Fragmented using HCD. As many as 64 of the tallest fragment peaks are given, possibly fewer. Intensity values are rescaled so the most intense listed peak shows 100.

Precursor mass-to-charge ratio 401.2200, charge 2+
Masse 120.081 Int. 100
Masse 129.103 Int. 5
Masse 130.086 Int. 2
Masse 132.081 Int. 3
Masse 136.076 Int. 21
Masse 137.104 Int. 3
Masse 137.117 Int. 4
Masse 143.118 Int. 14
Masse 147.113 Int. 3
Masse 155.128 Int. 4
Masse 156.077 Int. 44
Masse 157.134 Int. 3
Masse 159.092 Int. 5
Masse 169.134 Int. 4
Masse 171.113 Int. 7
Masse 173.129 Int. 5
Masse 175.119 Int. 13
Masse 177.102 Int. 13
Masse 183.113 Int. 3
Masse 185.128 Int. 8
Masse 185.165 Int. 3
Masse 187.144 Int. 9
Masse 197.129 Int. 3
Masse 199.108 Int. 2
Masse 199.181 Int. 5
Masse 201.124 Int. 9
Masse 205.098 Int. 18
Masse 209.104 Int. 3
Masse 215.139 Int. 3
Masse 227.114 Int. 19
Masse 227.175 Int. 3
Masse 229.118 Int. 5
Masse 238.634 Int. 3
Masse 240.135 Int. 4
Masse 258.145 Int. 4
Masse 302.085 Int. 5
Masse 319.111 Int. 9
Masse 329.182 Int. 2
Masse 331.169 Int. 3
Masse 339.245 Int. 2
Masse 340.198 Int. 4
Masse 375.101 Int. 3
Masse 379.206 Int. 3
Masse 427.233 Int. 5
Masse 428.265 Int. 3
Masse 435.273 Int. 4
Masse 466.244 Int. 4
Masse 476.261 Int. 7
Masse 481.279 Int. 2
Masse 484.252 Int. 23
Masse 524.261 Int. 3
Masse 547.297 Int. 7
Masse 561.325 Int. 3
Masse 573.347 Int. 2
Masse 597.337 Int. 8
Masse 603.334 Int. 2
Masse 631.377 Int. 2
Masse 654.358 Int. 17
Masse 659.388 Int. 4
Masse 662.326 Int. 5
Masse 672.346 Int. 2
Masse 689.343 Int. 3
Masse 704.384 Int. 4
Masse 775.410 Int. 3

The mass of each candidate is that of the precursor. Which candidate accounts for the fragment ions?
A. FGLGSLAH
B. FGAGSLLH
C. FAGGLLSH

A; FGLGSLAH. Looking at matched b and y ions, we get 8 for A, 4 for B and 2 for C.

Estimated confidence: 0.99
Fragment assignments: imm F 120.081; y1 156.077; y5 484.252; y2 227.114; b2 205.098; y7 654.358; int. GL-CO 143.118; a2 177.102; int. SL 201.124; y6 597.337; int. LA 185.128; int. GL 171.113; int. SL-CO 173.129; y4 427.233; int. LGS-H2O 240.135; y5-H2O 466.244; int. LGS 258.145; y3 340.198; int. SL-H2O 183.113; int. LA-CO 157.134; y2-H2O 209.104; int. GSLA 329.182